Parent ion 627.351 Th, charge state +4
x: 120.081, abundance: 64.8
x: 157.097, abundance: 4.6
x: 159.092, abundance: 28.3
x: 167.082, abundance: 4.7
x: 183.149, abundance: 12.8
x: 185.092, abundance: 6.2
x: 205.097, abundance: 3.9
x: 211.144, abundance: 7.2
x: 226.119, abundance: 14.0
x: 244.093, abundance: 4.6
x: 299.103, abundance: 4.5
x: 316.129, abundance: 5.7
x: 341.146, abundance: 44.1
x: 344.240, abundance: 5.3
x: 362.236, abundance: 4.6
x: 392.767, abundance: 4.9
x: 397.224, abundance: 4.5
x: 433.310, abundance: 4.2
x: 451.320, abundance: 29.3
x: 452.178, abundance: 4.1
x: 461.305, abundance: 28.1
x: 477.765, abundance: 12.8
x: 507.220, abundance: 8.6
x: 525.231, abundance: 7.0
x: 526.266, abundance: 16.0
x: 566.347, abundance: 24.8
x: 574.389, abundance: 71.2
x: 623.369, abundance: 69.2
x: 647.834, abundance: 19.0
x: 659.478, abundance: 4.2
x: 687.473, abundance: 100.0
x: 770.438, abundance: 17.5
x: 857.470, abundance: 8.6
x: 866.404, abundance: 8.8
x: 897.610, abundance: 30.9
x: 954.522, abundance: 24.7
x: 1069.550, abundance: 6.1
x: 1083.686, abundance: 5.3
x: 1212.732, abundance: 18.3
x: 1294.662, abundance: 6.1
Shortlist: {"(+304.21)-GVILPIWEPQDPSFGDK(+304.21)": "near certain, 99%"}
Monoisotopic mass: 2505.3765 Da
Backbone bonds with an ion: 14 of 16
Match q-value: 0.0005
Observed mass: 2505.375 Da
Ion assignments:
mz,ion
120.08,immonium F
157.10,int(PS-CO)
159.09,immonium W
167.08,int(PS-H2O)
183.15,int(LP-CO)
185.09,int(PS)
205.10,int(FG)
211.14,int(LP)
226.12,int(PQ)
244.09,int(QD)
316.13,int(WE)
341.15,int(PQD)
362.24,b1
397.22,int(PIW)
433.31,a2
451.32,y1
461.31,b2
477.77,y6++
525.23,int(PQDPS)
526.27,int(PIWE)
566.35,y2
574.39,b3
623.37,y3
647.83,y9++
659.48,a4
687.47,b4
770.44,y4
857.47,y5
897.61,b6
954.52,y6
1069.55,y7
1083.69,b7
1212.73,b8
1294.66,y9

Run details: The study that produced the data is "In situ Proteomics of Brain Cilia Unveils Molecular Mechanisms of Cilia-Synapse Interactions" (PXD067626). Organism: Mus musculus. Sample conditions: extract: streptavidin-enriched biotinylated proteins; fraction: fraction 8. Proteolysis: trypsin. MS/MS fragmentation: HCD.